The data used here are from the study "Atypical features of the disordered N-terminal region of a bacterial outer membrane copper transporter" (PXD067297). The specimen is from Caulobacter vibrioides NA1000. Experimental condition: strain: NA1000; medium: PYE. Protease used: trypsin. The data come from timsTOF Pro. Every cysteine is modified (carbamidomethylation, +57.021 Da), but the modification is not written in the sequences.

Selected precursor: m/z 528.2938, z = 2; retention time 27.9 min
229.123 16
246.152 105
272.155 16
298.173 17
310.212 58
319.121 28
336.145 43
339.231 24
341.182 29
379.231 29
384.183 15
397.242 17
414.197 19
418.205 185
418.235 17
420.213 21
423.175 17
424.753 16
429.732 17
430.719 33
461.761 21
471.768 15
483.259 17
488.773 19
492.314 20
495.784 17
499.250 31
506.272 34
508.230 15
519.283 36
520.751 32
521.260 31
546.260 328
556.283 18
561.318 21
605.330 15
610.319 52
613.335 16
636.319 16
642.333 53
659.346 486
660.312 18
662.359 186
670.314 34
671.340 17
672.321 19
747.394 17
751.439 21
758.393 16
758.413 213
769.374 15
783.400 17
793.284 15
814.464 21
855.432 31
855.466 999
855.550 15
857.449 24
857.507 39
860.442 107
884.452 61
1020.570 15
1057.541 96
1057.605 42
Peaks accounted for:
y2 246.15
b3 298.17
internal LPV 310.21
b4-H2O 379.23
b4 397.24
internal LQGD 414.20
y4 418.21
b5-H2O 492.31
p-H2O++ 519.28
y5 546.26
internal PVLQGD 610.32
y6 659.35
y7 758.41
y8 855.47
Candidate: SLPVLQGDAR
Match confidence: secure, 99%
Formula: C45H78N14O15 | Mass error: -3.8 ppm | Intensity explained: 63% | Backbone bonds with an ion: 6 of 9 | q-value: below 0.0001 | Protein's organism: Caulobacter vibrioides | Measured neutral mass: 1054.573 Da | Order not shown by the fragments: S1-L2, G7-D8, A9-R10